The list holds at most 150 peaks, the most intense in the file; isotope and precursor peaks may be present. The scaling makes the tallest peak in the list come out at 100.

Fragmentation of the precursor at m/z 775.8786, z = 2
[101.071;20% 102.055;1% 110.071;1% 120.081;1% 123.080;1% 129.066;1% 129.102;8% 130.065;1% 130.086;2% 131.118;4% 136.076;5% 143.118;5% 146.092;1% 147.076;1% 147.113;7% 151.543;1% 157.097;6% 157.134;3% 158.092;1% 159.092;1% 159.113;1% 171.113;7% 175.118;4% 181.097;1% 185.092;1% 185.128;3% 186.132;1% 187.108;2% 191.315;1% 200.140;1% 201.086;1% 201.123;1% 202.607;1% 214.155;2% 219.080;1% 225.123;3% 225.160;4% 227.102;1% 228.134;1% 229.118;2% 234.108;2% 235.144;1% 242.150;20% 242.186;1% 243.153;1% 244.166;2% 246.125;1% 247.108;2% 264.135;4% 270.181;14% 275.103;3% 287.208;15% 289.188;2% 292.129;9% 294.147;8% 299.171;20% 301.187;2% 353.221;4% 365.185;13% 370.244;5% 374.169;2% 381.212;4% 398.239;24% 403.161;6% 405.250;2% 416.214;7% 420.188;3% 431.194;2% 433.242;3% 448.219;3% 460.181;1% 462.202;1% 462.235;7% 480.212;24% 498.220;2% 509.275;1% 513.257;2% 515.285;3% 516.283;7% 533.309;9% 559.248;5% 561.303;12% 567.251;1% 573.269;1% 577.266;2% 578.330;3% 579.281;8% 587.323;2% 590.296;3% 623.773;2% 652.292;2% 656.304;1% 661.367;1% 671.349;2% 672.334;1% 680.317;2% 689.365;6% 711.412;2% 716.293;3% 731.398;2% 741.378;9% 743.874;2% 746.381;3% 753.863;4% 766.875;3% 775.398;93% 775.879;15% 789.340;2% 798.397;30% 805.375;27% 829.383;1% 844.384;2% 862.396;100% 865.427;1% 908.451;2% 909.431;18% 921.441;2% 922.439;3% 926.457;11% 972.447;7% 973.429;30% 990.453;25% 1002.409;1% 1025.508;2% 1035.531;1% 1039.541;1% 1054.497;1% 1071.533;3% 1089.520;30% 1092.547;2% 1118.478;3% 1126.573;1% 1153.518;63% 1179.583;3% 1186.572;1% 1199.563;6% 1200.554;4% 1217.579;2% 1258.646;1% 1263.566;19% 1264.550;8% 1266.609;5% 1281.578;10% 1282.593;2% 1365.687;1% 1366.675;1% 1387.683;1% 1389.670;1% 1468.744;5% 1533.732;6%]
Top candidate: VGLQYQGPEVDAM(ox)K (high)
PTMs: oxidation on M13 | Monoisotopic mass: 1549.7446 Da | Share of listed intensity explained: 69% | Bonds covered: 11 of 13 | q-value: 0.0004 | Neutral mass: 1549.743 Da | Order not shown by the fragments: V1-G2, P8-E9
Identified fragments: immonium Q at 101.071, immonium E at 102.055, a2 at 129.102, y1-NH3 at 130.086, immonium Y at 136.076, int. GL-CO at 143.118, y1 at 147.113, b2 at 157.097, int. GL at 171.113, int. EV-CO at 201.123, int. LQ-CO at 214.155, int. AM(ox) at 219.080, int. PE at 227.102, int. EV at 229.118, int. LQ at 242.150, a3 at 242.186, int. LQ M+1 at 243.153, int. QY-CO at 264.135, b3 at 270.181, int. QY at 292.129, y2 at 294.147, int. GLQ at 299.171, y3-CH4SO at 301.187, y3 at 365.185, a4 at 370.244, b4-NH3 at 381.212, b4 at 398.239, y4-CH4SO at 416.214, int. QYQ at 420.188, y4-H2O at 462.202, int. GLQY at 462.235, y4 at 480.212, y5-CH4SO at 515.285, a5 at 533.309, b5 at 561.303, y10^2 at 577.266, y5 at 579.281, a6 at 661.367, b6-H2O at 671.349, b6-NH3 at 672.334, b6 at 689.365, y7-CH4SO at 741.378, b7 at 746.381, p-H2O^2 at 766.875, p^2 at 775.879, y8-CH4SO at 798.397, y7 at 805.375, y8-H2O at 844.384, y8 at 862.396, y9-CH4SO at 926.457, y9-H2O at 972.447, y9-NH3 at 973.429, y9 at 990.453, y10-CH4SO at 1089.520, y10 at 1153.518, b11 at 1186.572, y11-CH4SO at 1217.579, y11-H2O at 1263.566, y11-NH3 at 1264.550, y11 at 1281.578, y13-CH4SO at 1387.683

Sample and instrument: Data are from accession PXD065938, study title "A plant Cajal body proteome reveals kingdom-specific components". The sample originates from Nicotiana benthamiana. Sample conditions: material: leaf nuclear fractions and isolated Cajal bodies; extract: fluorescence-activated sorted nuclei and particles, crosslink reversed; method: label-free, Orbitrap Exploris 480, top20 HCD; pooled peak list. Protease used: trypsin. Fragments with a clear isotope pattern were recalculated as singly charged ions.